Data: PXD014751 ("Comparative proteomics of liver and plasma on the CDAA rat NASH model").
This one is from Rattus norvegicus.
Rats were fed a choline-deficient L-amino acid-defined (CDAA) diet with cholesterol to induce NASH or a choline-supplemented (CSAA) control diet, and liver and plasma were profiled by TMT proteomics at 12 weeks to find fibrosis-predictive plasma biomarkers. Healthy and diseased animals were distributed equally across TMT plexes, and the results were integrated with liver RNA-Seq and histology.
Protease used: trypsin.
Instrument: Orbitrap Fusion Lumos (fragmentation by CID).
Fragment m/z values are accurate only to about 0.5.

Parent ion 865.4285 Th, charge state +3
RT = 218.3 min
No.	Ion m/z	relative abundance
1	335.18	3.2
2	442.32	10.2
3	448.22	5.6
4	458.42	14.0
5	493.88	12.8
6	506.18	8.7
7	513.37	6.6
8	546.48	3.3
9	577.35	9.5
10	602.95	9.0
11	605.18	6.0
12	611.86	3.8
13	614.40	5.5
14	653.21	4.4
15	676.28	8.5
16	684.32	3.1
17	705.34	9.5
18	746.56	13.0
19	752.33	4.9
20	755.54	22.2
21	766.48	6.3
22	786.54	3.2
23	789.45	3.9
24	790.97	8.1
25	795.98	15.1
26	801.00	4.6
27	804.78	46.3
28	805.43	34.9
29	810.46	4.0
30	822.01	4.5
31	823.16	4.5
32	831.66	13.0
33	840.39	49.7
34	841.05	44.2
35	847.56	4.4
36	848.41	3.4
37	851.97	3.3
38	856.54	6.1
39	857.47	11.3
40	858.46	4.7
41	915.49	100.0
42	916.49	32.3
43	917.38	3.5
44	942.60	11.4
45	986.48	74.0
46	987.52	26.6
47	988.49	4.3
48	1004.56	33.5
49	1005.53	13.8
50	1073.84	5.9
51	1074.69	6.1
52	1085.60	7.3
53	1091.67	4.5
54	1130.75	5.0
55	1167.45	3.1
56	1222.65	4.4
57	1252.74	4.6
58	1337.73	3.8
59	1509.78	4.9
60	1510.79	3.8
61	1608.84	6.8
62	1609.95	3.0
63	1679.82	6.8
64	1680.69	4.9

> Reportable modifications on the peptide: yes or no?
Yes. Modification(s): a TMT 6/10/11-plex tag on the N-terminus and carbamidomethylation on C21.

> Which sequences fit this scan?
(+229.16)-LVATDGAFSMDGDVAPLQEIC(+57.02)R - 99%

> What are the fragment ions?
335.18: y2
442.32: b2
448.22: y3
458.42: y7 2+
493.88: y8 2+
513.37: b3
577.35: y4
614.40: b4
705.34: y5
746.56: b13-H2O 2+
752.33: y13 2+
755.54: b13 2+
786.54: b6
795.98: y14 2+ or b14-H2O 2+
804.78: b14 2+
831.66: b15-H2O 2+
840.39: b15 2+
857.47: b7
858.46: b7 isotope
915.49: y7
916.49: y7 isotope
986.48: y8
987.52: y8 isotope
1004.56: b8
1005.53: b8 isotope
1085.60: y9
1091.67: b9
1130.75: b20 2+
1222.65: b10
1337.73: b11
1509.78: b13
1510.79: b13 isotope
1608.84: b14
1609.95: b14 isotope
1679.82: b15
1680.69: b15 isotope

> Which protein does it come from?
Glycine C-acetyltransferase (Gcat, A0A0G2K2Q2), residues 195 to 216.

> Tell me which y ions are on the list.
y2, y3, y4, y5, y7, y8, y9 and y13.